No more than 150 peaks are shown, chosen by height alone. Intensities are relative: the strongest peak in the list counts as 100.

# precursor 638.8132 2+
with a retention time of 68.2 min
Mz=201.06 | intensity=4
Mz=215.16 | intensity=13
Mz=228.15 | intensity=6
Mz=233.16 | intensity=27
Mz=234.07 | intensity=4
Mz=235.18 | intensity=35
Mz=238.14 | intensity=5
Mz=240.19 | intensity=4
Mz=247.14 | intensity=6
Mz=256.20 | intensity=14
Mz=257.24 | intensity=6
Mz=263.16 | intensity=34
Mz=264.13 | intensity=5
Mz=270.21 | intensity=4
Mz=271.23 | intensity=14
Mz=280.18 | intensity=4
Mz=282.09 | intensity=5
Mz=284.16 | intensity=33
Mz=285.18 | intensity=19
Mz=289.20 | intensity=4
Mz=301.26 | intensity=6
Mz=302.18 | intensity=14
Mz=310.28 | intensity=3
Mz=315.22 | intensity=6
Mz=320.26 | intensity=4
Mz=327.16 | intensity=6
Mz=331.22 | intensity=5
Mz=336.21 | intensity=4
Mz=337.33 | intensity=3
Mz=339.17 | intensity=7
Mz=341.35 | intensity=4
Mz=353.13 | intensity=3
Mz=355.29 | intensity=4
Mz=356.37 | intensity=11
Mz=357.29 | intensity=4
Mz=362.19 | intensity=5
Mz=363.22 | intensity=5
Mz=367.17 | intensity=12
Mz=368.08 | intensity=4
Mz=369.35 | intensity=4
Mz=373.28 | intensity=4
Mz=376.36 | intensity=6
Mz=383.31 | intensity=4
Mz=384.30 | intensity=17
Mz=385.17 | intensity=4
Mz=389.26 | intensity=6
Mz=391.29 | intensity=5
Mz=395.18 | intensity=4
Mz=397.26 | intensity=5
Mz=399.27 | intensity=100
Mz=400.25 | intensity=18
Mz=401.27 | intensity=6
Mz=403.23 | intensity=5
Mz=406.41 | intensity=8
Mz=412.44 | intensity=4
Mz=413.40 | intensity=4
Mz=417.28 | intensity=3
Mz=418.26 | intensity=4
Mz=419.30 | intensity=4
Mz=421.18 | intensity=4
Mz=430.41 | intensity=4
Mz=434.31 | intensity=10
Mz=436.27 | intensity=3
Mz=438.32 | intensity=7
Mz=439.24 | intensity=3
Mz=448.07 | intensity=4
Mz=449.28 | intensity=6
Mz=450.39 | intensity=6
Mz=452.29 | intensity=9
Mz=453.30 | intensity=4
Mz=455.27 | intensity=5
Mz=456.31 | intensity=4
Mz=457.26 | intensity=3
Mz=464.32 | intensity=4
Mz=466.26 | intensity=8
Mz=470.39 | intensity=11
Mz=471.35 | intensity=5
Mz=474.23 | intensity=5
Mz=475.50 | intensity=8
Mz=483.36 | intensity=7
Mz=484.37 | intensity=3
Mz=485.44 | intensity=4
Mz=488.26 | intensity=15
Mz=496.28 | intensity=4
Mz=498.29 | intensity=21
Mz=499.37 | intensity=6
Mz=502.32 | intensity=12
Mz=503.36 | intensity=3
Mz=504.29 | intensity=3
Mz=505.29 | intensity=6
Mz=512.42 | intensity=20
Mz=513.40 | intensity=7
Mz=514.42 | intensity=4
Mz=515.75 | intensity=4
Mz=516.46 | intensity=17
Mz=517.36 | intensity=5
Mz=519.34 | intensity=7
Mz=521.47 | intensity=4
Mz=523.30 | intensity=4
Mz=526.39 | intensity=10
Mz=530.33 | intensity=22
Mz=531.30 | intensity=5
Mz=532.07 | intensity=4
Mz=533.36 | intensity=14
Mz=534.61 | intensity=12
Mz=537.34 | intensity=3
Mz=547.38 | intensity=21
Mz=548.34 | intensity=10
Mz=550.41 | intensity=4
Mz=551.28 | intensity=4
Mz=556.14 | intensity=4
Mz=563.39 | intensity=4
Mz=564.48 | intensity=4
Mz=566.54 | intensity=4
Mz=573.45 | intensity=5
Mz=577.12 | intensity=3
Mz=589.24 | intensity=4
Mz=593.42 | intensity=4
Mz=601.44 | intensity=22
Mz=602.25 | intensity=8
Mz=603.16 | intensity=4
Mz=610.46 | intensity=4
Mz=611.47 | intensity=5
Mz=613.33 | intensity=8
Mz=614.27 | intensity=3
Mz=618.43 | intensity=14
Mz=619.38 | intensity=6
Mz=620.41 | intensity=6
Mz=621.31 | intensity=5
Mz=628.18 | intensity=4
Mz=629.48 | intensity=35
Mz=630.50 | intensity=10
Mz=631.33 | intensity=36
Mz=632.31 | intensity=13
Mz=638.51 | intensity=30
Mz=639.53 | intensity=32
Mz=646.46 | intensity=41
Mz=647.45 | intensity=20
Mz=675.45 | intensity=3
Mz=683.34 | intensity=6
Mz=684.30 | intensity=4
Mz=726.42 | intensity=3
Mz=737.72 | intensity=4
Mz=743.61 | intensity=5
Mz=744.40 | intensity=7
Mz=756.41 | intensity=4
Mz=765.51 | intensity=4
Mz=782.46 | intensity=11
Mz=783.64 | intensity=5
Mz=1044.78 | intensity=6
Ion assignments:
y2: 233.16
y5: 631.33
y6: 744.40
b2: 263.16
b3: 362.19
b5: 533.36
b6: 646.46
y2-18: 215.16
y5-18: 613.33
a2: 235.18
a4: 391.29
a6: 618.43
y5-18 isotope: 614.27
y5 isotope: 632.31
b6 isotope: 647.45
Matches:
1. VYVGNLPWDVD (99%)
Chemical formula: C60H85N13O18
Calculated mass: 1275.6136 Da
Error: -1.3 ppm
Explained intensity: 20%
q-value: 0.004
Cleavage: one end was not made by the enzyme

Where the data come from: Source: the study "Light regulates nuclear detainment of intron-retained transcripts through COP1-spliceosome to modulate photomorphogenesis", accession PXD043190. The material is from Arabidopsis thaliana. Recorded for this sample: genotype: DCS4 overexpression (Flag tag); treatment: immunoprecipitation bait DCS4 (Flag tag). Digest: trypsin. Mass spectrometer: Orbitrap Fusion. Fragmentation method: HCD. Low-resolution MS/MS; allow 0.5 m/z on fragment masses.